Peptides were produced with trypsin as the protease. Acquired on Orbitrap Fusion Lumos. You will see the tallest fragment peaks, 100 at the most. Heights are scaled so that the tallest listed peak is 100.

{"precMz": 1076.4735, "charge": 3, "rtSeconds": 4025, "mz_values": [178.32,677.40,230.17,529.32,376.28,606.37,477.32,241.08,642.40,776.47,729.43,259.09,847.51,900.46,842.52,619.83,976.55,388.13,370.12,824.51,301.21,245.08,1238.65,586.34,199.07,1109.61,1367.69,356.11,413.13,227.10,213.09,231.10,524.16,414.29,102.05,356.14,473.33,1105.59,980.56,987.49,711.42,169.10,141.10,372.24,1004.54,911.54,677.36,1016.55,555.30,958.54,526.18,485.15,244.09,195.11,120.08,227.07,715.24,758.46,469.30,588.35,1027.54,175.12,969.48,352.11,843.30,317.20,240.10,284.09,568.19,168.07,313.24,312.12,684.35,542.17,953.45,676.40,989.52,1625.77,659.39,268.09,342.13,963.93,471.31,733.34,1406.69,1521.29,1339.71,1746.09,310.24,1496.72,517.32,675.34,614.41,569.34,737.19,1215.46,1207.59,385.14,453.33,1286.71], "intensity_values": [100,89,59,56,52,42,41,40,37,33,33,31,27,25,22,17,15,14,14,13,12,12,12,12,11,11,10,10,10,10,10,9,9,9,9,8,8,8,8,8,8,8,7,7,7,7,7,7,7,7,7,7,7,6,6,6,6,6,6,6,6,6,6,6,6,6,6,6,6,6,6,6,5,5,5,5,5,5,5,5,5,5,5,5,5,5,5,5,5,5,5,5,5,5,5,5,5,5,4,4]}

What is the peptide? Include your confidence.
(tmt)-ALDISLS(ph)S(ph)EEEEEGDEEEAVAETK(tmt) [firm]

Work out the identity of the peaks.
  376.28 y1
  477.32 y2
  606.37 y3
  677.40 y4
  776.47 y5
  847.51 y6
  976.55 y7
  1105.59 y8
  675.34 y10(2+)
  1406.69 y11
  301.21 b1
  414.29 b2
  529.32 b3
  642.40 b4
  729.43 b5
  842.52 b6
  588.35 y3-H2O
  659.39 y4-H2O
  758.46 y5-H2O
  958.54 y7-H2O
  711.42 b5-H2O
  824.51 b6-H2O
  911.54 b7-H3PO4
  614.41 a4
  213.09 internal ET-H2O
  227.07 internal DE-H2O
  231.10 internal ET
  241.08 internal EE-H2O
  245.08 internal DE
  259.09 internal EE
  370.12 internal EEE-H2O
  388.13 internal EEE
  102.05 immonium E
  230.17 cleaved tag

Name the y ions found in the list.
y1, y2, y3, y4, y5, y6, y7, y8, y10 and y11.

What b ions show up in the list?
b1, b2, b3, b4, b5 and b6.

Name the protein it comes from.
pre-rRNA 2'-O-ribose RNA methyltransferase FTSJ3 (Ftsj3, Q9DBE9), residues 329 to 352.

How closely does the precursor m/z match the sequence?
By calculation the m/z is 1076.4734, which means an error of +0.1 ppm.